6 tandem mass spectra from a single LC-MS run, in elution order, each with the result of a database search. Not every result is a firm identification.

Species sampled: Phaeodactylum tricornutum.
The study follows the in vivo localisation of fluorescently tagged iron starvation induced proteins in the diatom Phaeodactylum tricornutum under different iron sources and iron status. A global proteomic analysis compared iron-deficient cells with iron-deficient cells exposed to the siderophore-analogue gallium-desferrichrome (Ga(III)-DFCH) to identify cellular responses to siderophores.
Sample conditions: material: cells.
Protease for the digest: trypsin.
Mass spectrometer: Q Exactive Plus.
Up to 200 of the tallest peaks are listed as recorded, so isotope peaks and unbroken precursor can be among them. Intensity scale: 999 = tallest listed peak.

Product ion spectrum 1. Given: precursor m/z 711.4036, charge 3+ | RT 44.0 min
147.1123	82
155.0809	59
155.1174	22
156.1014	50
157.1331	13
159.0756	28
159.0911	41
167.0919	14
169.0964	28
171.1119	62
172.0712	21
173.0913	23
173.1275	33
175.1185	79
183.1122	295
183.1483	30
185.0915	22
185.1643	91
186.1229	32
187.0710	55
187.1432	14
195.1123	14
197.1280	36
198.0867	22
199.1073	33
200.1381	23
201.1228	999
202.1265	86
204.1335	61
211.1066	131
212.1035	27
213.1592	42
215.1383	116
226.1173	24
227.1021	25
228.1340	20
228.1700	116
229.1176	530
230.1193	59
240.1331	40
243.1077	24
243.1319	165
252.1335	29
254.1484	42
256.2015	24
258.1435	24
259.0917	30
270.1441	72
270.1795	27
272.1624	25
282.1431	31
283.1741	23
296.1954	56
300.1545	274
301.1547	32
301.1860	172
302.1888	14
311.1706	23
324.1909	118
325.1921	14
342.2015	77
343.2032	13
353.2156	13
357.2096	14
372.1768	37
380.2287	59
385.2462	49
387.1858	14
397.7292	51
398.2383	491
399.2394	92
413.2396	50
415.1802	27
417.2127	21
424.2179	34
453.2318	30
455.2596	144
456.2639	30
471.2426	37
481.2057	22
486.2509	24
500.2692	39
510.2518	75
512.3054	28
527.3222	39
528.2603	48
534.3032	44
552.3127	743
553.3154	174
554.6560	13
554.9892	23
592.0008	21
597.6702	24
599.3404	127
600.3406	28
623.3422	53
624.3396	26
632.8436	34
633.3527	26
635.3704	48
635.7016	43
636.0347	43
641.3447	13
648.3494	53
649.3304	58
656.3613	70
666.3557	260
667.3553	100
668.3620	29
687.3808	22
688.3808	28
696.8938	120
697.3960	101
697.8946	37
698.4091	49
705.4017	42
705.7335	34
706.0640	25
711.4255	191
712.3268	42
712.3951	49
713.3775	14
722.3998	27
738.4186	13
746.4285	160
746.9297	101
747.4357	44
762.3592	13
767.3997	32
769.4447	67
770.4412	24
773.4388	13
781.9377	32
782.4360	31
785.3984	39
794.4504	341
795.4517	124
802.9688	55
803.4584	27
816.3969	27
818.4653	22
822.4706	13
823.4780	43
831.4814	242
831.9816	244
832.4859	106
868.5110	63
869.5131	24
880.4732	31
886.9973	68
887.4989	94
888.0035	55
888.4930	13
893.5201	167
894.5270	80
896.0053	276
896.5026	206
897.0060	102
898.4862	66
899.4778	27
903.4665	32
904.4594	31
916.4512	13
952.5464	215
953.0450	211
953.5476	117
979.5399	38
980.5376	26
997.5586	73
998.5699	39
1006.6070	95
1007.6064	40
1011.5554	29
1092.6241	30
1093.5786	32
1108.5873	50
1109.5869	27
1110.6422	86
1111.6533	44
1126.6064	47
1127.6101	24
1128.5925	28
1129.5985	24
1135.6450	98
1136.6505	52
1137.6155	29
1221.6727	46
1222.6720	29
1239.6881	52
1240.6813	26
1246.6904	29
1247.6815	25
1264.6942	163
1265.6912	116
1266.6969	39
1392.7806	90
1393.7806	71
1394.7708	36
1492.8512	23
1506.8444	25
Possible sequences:
1. EVIEGIVKEELVKNPGPPGK (0.99)
Calculated mass: 2131.1889 Da
Mass error: +0.0 ppm
Matched peaks: y1 147.1123 | y2 204.1335 | y3 301.1860 | y4 398.2383 | y5 455.2596 | y5^2+ 228.1340 | y6 552.3127 | y7 666.3557 | y8 794.4504 | y8^2+ 397.7292 | y9 893.5201 | y10 1006.6070 | y11 1135.6450 | y12 1264.6942 | y12^2+ 632.8436 | y13 1392.7806 | y13^2+ 696.8938 | y14^2+ 746.4285 | y15^2+ 802.9688 | y16^2+ 831.4814 | y17^2+ 896.0053 | y17^3+ 597.6702 | y18^2+ 952.5464 | b2 229.1176 | b3 342.2015 | b4 471.2426 | b5 528.2603 | b6 641.3447 | b8 868.5110 | b9 997.5586 | b10 1126.6064 | b11 1239.6881 | y2-18 186.1229 | y3-18 283.1741 | y4-18 380.2287 | y7-17 649.3304 | y13-17^2+ 688.3808 | y16-18^2+ 822.4706 | y17-18^2+ 886.9973 | b2-18 211.1066 | b3-18 324.1909 | b4-18 453.2318 | b5-18 510.2518 | b6-18 623.3422 | b7-18 722.3998 | b9-18 979.5399 | b10-18 1108.5873 | b11-18 1221.6727 | b14-18^2+ 781.9377 | a2 201.1228 | a5 500.2692 | precursor-18^3+ 705.4017 | internal PG 155.0809 | internal EG-28 159.0756 | internal GI 171.1119 | internal VI-28 185.1643 | internal EG 187.0710 | internal PP 195.1123 | internal NP 212.1035 | internal VI 213.1592 | internal IE-28 215.1383 | internal VK 228.1700 | internal KE-18 240.1331 | internal IE 243.1319 | internal PGP 252.1335 | internal KE 258.1435 | internal EE 259.0917 | internal GIV 270.1795 | internal IEG-18 282.1431 | internal IEG 300.1545 | internal VKE 357.2096 | internal EEL 372.1768 | internal KEE 387.1858 | internal IEGI 413.2396 | internal VKEE 486.2509 | a2 iso1 202.1265 | b2 iso1 230.1193 | internal IEG iso1 301.1547 | y3 iso1 302.1888 | b3-18 iso1 325.1921 | b3 iso1 343.2032 | y4 iso1 399.2394 | y5 iso1 456.2639 | y6 iso1 553.3154 | b6-18 iso1 624.3396 | y7 iso1 667.3553 | y7 iso2 668.3620 | y13^2+ iso1 697.3960 | y13^2+ iso2 697.8946 | precursor-18^3+ iso1 705.7335 | precursor-18^3+ iso2 706.0640 | y14^2+ iso1 746.9297 | y14^2+ iso2 747.4357 | b14-18^2+ iso1 782.4360 | y8 iso1 795.4517 | y16^2+ iso1 831.9816 | y16^2+ iso2 832.4859 | b8 iso1 869.5131 | y17-18^2+ iso1 887.4989 | y17-18^2+ iso2 888.0035 | y9 iso1 894.5270 | y17^2+ iso1 896.5026 | y17^2+ iso2 897.0060 | y18^2+ iso1 953.0450 | y18^2+ iso2 953.5476 | b9-18 iso1 980.5376 | b9 iso1 998.5699 | y10 iso1 1007.6064 | b10-18 iso1 1109.5869 | b10 iso1 1127.6101 | y11 iso1 1136.6505 | b11-18 iso1 1222.6720 | b11 iso1 1240.6813 | y12 iso1 1265.6912 | y12 iso2 1266.6969 | y13 iso1 1393.7806

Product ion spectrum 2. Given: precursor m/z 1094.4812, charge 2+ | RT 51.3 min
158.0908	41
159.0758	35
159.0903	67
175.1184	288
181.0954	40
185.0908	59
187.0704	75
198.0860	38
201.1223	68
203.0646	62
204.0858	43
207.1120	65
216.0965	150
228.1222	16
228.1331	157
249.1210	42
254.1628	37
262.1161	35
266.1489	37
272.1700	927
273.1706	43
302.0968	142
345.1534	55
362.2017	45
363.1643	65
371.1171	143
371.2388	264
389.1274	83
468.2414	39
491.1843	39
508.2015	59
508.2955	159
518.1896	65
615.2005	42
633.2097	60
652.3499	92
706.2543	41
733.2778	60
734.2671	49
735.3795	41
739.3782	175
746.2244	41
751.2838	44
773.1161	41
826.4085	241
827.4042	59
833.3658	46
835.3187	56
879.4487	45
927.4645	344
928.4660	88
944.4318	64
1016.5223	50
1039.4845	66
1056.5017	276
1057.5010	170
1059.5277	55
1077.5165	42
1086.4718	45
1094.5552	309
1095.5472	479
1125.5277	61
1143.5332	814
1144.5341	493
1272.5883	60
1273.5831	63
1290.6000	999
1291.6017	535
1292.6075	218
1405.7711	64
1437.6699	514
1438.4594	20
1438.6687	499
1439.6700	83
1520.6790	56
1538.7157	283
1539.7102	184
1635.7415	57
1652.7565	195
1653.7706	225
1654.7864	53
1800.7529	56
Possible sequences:
1. ADDSFNTFFSETSSGSHVPR (0.99)
Calculated mass: 2186.9505 Da
Mass error: -1.2 ppm
Matched peaks: y1 175.1184 | y2 272.1700 | y3 371.2388 | y4 508.2955 | y6 652.3499 | y7 739.3782 | y8 826.4085 | y9 927.4645 | y10 1056.5017 | y11 1143.5332 | y12 1290.6000 | y13 1437.6699 | y14 1538.7157 | y15 1652.7565 | b2 187.0704 | b3 302.0968 | b4 389.1274 | b7 751.2838 | y1-17 158.0908 | y10-17 1039.4845 | y11-18 1125.5277 | y12-18 1272.5883 | y12-17 1273.5831 | y15-17 1635.7415 | b4-18 371.1171 | b5-18 518.1896 | b6-17 633.2097 | b7-18 733.2778 | a2 159.0758 | internal NT-18 198.0860 | internal DS 203.0646 | internal NT 216.0965 | internal TF 249.1210 | internal FN 262.1161 | internal FNT-18 345.1534 | internal FNT 363.1643 | y2 iso1 273.1706 | y9 iso1 928.4660 | y10 iso1 1057.5010 | y11 iso1 1144.5341 | y12 iso1 1291.6017 | y12 iso2 1292.6075 | y13 iso1 1438.6687 | y13 iso2 1439.6700 | y14 iso1 1539.7102 | y15 iso1 1653.7706 | y15 iso2 1654.7864

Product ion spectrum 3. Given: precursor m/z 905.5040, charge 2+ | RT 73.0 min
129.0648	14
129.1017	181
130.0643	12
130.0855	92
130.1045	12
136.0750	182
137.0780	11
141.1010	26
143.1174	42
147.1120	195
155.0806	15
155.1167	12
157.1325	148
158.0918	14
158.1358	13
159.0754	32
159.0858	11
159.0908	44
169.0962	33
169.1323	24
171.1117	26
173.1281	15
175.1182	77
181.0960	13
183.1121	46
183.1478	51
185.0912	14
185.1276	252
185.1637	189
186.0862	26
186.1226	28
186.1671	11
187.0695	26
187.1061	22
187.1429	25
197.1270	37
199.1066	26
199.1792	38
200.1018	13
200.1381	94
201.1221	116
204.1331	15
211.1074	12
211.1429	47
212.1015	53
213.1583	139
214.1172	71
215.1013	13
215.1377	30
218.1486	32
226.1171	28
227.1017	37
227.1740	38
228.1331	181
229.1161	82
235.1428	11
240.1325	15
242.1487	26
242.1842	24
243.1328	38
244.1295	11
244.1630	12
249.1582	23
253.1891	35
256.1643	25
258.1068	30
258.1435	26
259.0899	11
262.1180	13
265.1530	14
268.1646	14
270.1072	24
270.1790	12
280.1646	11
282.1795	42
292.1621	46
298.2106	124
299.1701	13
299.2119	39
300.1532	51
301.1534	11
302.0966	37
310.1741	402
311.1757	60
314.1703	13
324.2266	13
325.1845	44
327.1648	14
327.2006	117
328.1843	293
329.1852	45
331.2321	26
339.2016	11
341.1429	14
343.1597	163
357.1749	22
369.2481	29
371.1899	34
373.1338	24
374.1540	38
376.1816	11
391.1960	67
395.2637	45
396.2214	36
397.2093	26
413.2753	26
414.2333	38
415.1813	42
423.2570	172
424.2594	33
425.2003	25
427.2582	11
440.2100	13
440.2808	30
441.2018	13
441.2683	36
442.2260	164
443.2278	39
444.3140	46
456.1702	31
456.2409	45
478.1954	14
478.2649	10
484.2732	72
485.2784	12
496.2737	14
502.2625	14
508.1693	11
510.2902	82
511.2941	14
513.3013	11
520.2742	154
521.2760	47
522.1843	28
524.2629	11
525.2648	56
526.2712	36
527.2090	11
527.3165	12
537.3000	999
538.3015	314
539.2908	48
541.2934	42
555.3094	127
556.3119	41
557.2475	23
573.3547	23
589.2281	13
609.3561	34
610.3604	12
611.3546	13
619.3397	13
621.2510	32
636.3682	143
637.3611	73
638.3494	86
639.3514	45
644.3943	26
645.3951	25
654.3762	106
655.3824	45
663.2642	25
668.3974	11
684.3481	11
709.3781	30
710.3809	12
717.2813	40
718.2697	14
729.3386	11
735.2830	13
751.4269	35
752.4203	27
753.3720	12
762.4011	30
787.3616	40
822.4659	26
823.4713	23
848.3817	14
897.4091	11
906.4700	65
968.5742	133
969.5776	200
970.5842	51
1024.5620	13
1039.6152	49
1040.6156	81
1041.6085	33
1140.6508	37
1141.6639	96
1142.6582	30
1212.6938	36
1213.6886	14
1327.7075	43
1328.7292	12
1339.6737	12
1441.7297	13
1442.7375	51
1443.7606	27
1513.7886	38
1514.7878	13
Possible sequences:
1. ALLADDATAPNLAELLAK (0.99)
Calculated mass: 1808.9884 Da
Mass error: +2.8 ppm
Matched peaks: y1 147.1120 | y2 218.1486 | y3 331.2321 | y4 444.3140 | y5 573.3547 | y6 644.3943 | y9 968.5742 | y10 1039.6152 | y11 1140.6508 | b2 185.1276 | b3 298.2106 | b4 369.2481 | b5 484.2732 | y1-18 129.1017 | y1-17 130.0855 | y2-18 200.1381 | y2-17 201.1221 | b8-18 753.3720 | a2 157.1325 | y1-18 iso1 130.1045 | a2 iso1 158.1358 | b3 iso1 299.2119 | b5 iso1 485.2784

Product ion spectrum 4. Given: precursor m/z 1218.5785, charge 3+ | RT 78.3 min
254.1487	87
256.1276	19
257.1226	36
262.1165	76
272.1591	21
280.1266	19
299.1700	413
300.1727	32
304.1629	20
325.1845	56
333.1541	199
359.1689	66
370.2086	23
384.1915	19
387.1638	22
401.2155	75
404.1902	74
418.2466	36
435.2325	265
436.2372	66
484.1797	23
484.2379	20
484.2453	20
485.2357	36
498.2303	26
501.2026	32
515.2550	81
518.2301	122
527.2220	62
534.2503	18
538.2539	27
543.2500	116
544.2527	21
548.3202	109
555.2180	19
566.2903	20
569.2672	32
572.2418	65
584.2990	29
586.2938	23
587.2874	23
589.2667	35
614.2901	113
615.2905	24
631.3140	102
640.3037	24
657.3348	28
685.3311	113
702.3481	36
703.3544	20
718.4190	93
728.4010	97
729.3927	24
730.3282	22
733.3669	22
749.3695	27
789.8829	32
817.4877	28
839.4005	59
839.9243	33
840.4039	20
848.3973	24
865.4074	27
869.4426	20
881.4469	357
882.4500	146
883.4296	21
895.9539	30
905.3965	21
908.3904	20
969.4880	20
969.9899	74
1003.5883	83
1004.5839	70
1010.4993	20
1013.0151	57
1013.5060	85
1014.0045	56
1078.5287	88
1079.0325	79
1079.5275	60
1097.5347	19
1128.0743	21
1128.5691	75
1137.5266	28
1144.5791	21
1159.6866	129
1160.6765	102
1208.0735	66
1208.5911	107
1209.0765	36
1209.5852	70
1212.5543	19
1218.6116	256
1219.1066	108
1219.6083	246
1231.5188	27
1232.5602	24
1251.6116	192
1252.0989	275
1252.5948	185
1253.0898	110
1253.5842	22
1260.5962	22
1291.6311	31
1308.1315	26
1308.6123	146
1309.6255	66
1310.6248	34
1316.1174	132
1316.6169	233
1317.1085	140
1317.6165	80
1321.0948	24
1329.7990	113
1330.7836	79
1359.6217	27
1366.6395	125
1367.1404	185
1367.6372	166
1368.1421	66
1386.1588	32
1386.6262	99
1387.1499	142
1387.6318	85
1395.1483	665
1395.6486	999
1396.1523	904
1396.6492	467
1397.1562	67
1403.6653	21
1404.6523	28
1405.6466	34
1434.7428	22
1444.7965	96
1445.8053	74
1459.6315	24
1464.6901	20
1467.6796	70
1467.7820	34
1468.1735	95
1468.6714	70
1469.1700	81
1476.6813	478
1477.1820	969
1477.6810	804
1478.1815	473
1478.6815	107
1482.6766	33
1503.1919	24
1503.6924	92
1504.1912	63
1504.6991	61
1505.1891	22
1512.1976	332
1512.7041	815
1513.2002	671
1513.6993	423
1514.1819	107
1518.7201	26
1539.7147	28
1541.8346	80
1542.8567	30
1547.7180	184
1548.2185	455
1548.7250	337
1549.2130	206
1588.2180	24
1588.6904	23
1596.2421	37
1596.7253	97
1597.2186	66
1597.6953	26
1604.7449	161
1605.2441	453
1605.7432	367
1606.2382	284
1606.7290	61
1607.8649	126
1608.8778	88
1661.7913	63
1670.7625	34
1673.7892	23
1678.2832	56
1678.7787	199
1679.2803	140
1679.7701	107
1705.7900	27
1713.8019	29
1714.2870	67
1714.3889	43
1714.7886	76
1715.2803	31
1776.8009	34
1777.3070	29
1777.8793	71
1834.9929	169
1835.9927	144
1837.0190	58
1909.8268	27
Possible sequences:
1. INAFNAAYGTESC[Carbamidomethyl]VMSFIVNRPSNEPGFYLER (0.99)
Calculated mass: 3652.7079 Da
Mass error: +1.6 ppm
Matched peaks: y2 304.1629 | y7 881.4469 | y8 1010.4993 | y11 1308.6123 | y12 1464.6901 | y13^2+ 789.8829 | y14^2+ 839.4005 | y15^2+ 895.9539 | y16^2+ 969.4880 | y17^2+ 1013.0151 | y18^2+ 1078.5287 | y19^2+ 1128.0743 | y20^2+ 1208.0735 | y21^2+ 1251.6116 | y22^2+ 1316.1174 | y23^2+ 1366.6395 | y24^2+ 1395.1483 | y25^2+ 1476.6813 | y26^2+ 1512.1976 | y27^2+ 1547.7180 | y28^2+ 1604.7449 | y29^2+ 1678.2832 | y30^2+ 1713.8019 | b3 299.1700 | b6 631.3140 | b7 702.3481 | b8 865.4074 | b25^2+ 1387.1499 | y6-17^2+ 384.1915 | y24-18^2+ 1386.1588 | y24-17^2+ 1386.6262 | y25-18^2+ 1467.6796 | y26-18^2+ 1503.1919 | y26-17^2+ 1503.6924 | y28-17^2+ 1596.2421 | b5-17 543.2500 | b6-17 614.2901 | b7-17 685.3311 | b8-17 848.3973 | b9-17 905.3965 | precursor-18^3+ 1212.5543 | internal NAA 257.1226 | internal NAF 333.1541 | internal AFNA 404.1902 | b3 iso1 300.1727 | b5-17 iso1 544.2527 | b6-17 iso1 615.2905 | b7 iso1 703.3544 | y7 iso1 882.4500 | y18^2+ iso1 1079.0325 | y18^2+ iso2 1079.5275 | y11 iso1 1309.6255 | y11 iso2 1310.6248 | y22^2+ iso1 1316.6169 | y22^2+ iso2 1317.1085 | y22^2+ iso3 1317.6165 | y23^2+ iso1 1367.1404 | y23^2+ iso2 1367.6372 | y23^2+ iso3 1368.1421 | y24^2+ iso1 1395.6486 | y24^2+ iso2 1396.1523 | y24^2+ iso3 1396.6492 | y25-18^2+ iso1 1468.1735 | y25-18^2+ iso2 1468.6714 | y25-18^2+ iso3 1469.1700 | y25^2+ iso1 1477.1820 | y25^2+ iso2 1477.6810 | y25^2+ iso3 1478.1815 | y26-17^2+ iso1 1504.1912 | y26-17^2+ iso2 1504.6991 | y26-17^2+ iso3 1505.1891 | y26^2+ iso1 1512.7041 | y26^2+ iso2 1513.2002 | y26^2+ iso3 1513.6993 | y27^2+ iso1 1548.2185 | y27^2+ iso2 1548.7250 | y28^2+ iso1 1605.2441 | y28^2+ iso2 1605.7432 | y28^2+ iso3 1606.2382 | y29^2+ iso1 1678.7787 | y29^2+ iso2 1679.2803 | y29^2+ iso3 1679.7701

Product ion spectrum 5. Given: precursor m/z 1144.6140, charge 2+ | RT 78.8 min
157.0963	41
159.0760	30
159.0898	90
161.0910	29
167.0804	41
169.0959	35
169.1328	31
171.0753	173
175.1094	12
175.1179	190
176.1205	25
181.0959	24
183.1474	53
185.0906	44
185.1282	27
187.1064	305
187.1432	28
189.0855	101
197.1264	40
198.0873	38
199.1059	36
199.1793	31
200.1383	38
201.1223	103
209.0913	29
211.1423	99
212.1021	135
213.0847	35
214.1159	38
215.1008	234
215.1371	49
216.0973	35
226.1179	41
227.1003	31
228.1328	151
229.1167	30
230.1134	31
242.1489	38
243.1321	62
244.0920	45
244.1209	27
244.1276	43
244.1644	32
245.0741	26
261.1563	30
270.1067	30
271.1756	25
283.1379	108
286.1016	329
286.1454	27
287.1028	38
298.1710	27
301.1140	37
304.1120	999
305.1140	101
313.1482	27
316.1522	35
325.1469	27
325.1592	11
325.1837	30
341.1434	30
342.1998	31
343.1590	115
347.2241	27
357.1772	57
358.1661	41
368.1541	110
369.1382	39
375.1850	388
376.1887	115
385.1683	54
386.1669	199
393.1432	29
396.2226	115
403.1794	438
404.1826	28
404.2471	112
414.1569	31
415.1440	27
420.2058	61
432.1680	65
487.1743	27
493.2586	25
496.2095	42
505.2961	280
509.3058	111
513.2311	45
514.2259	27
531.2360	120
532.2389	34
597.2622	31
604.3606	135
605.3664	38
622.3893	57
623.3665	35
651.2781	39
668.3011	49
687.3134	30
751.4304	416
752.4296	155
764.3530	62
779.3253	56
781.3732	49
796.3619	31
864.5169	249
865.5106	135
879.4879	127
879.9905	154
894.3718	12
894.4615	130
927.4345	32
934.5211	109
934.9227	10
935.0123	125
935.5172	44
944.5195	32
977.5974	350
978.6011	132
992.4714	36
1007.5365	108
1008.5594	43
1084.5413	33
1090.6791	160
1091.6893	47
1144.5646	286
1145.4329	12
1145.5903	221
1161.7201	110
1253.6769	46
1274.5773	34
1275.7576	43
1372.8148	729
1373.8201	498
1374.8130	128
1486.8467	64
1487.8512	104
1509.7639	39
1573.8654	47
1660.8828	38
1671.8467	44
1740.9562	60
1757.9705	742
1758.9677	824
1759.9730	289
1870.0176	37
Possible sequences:
1. STDVQPSSNPNAILIFVTGSIK (0.99)
Calculated mass: 2287.2060 Da
Mass error: +3.3 ppm
Matched peaks: y3 347.2241 | y4 404.2471 | y5 505.2961 | y6 604.3606 | y7 751.4304 | y8 864.5169 | y9 977.5974 | y10 1090.6791 | y11 1161.7201 | y12 1275.7576 | y13 1372.8148 | y14 1486.8467 | y17 1757.9705 | y17^2+ 879.4879 | b2 189.0855 | b3 304.1120 | b4 403.1794 | b5 531.2360 | y17-17 1740.9562 | b2-18 171.0753 | b3-18 286.1016 | b4-18 385.1683 | b5-18 513.2311 | a2 161.0910 | a4 375.1850 | internal PS-28 157.0963 | internal TG 159.0760 | internal PS-18 167.0804 | internal PS 185.0906 | internal AI 185.1282 | internal DV-28 187.1064 | internal VQ-28 200.1383 | internal VT 201.1223 | internal NP 212.1021 | internal DV 215.1008 | internal QP 226.1179 | internal VQ 228.1328 | internal IF 261.1563 | internal PNA 283.1379 | internal QPS 313.1482 | internal VQP 325.1837 | internal DVQ 343.1590 | internal PSSN 386.1669 | internal PNAI 396.2226 | internal PNAIL 509.3058 | internal PSSNPN 597.2622 | internal PNAILI 622.3893 | b3-18 iso1 287.1028 | b3 iso1 305.1140 | a4 iso1 376.1887 | b4 iso1 404.1826 | b5 iso1 532.2389 | y6 iso1 605.3664 | y7 iso1 752.4296 | y17^2+ iso1 879.9905 | y9 iso1 978.6011 | y10 iso1 1091.6893 | y13 iso1 1373.8201 | y13 iso2 1374.8130 | y14 iso1 1487.8512 | y17 iso1 1758.9677 | y17 iso2 1759.9730

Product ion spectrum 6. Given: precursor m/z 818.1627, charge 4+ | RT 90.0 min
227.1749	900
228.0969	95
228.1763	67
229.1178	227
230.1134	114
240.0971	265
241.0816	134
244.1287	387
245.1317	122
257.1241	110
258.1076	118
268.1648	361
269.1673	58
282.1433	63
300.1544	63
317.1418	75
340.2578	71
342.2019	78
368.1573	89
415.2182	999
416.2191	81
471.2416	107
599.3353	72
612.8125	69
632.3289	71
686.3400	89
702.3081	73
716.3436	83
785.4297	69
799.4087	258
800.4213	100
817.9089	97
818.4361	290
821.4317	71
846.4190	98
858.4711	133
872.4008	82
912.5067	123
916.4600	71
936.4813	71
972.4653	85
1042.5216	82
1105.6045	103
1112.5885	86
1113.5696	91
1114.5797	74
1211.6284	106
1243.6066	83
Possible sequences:
1. ILLDESQIEAVVKELESEQQQESGTAPVAE (0.60)
Matched peaks: y4 415.2182 | b2 227.1749 | b3 340.2578 | b7 799.4087 | b8 912.5067 | b10 1112.5885 | b11 1211.6284 | y3-18 300.1544 | internal LD 229.1178 | internal GTA 230.1134 | internal EQ-18 240.0971 | internal QQ 257.1241 | internal EQ 258.1076 | internal APV 268.1648 | internal LLD 342.2019 | internal LLDE 471.2416 | b2 iso1 228.1763 | internal APV iso1 269.1673 | y4 iso1 416.2191